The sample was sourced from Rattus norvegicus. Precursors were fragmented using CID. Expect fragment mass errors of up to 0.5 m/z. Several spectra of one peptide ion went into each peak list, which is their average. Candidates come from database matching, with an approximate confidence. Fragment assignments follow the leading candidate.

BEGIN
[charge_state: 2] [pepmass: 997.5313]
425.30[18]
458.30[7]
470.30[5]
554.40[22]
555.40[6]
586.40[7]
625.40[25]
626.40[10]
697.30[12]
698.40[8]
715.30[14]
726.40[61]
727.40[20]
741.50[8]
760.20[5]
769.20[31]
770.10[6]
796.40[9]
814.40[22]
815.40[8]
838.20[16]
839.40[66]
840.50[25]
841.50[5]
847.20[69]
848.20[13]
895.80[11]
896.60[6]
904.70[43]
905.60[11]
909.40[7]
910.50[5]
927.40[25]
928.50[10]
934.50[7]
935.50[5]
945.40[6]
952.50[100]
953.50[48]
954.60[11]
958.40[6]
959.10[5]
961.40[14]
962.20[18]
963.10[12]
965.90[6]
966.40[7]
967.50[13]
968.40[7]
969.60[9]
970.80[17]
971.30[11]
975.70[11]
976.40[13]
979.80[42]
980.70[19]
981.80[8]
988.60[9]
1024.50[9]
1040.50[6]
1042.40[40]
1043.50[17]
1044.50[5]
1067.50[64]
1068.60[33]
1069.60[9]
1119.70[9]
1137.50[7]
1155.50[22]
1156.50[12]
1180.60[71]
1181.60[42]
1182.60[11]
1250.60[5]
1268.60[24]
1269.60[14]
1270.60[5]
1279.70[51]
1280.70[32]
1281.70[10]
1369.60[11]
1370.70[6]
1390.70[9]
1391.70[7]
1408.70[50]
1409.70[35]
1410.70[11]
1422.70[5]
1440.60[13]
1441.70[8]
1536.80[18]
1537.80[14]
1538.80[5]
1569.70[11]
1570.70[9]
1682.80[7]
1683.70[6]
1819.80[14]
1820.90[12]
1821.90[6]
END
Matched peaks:
mz,ion
425.30,y3 +LHR
625.40,y5 +AE
726.40,y6 +T
839.40,y7 +L
952.50,y8 +I
1067.50,y9 +D
1180.60,y10 +L
1279.70,y11 +V
1408.70,y12 +E
1536.80,y13 +K
769.20,y13++
847.20,y15++ +GV
904.70,y16++ +D
458.30,b5
586.40,b6 +K
715.30,b7 +E
814.40,b8 +V
927.40,b9 +L
1042.40,b10 +D
1155.50,b11 +I
1268.60,b12 +L
1369.60,b13 +T
1440.60,b14 +A
1569.70,b15 +E
1682.80,b16 +L
1819.80,b17 +H
934.50,y8-H2O
1390.70,y12-H2O
697.30,b7-H2O
796.40,b8-H2O
909.40,b9-H2O
1024.50,b10-H2O
1137.50,b11-H2O
1250.60,b12-H2O
1422.70,b14-H2O
988.60,p-H2O++
626.40,y5 M+1
727.40,y6 M+1
815.40,b8 M+1
840.50,y7 M+1
928.50,b9 M+1
953.50,y8 M+1
1043.50,b10 M+1
1068.60,y9 M+1
1156.50,b11 M+1
1181.60,y10 M+1
1269.60,b12 M+1
1280.70,y11 M+1
1370.70,b13 M+1
1409.70,y12 M+1
1441.70,b14 M+1
1537.80,y13 M+1
1570.70,b15 M+1
1683.70,b16 M+1
1820.90,b17 M+1
Candidates, best first:
1. GEDGVKEVLDILTAELHR - 99%
Mods: none; Calculated mass: 1993.0480 Da; Explained intensity: 74%; Protein: 2-Hydroxyacid oxidase 2 (Hao2, Q07523)